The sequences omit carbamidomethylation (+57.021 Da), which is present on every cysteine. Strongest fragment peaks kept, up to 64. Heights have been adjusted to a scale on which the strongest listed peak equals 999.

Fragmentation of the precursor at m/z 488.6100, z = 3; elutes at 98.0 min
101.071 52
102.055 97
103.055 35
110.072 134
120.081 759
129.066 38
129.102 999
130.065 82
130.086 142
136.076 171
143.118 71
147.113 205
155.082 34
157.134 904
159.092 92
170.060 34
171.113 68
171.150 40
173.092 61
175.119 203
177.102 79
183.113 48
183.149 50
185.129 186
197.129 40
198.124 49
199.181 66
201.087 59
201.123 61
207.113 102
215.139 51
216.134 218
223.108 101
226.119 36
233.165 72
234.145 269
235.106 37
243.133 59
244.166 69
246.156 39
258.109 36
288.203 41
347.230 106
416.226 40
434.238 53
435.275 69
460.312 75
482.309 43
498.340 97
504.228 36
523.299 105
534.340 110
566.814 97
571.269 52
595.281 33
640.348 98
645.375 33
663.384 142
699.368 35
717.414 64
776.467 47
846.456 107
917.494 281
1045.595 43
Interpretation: ALFSKAEEQLLSK
Assignment confidence: 99%
Chemical formula: C66H110N16O21
Calculated monoisotopic mass: 1462.8031 Da
Matched intensity: 68%
Backbone bonds with an ion: 10 of 12
Source protein: Microspherule protein 1 (MCRS1, Q96EZ8)
Position in protein: 207-219
Order not fixed by the main ion series: A1-L2, E8-Q9
Peak identities: 101.071 = Q immonium | 102.055 = E immonium | 120.081 = F immonium | 129.102 = y1-H2O | 130.086 = y1-NH3 | 147.113 = y1 | 157.134 = a2 | 173.092 = internal AE-CO | 183.113 = internal LS-H2O | 185.129 = b2 | 201.087 = internal AE | 201.123 = internal LS | 207.113 = internal FS-CO | 216.134 = y2-H2O | 234.145 = y2 | 235.106 = internal FS | 258.109 = internal EQ | 347.230 = y3 | 434.238 = internal FSKA | 460.312 = y4 | 523.299 = y9^2 | 566.814 = y10^2 | 640.348 = y11^2 | 717.414 = y6 | 846.456 = y7 | 917.494 = y8 | 1045.595 = y9

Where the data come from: In terms of species, the sample is from Homo sapiens. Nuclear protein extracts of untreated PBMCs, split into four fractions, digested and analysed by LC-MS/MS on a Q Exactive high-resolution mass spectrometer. The sample: material: peripheral blood mononuclear cells; treatment: untreated control; extract: nuclear proteins; method: Q Exactive LC-MS/MS. Proteins were subjected to digestion with trypsin. Precursor fragmentation: HCD.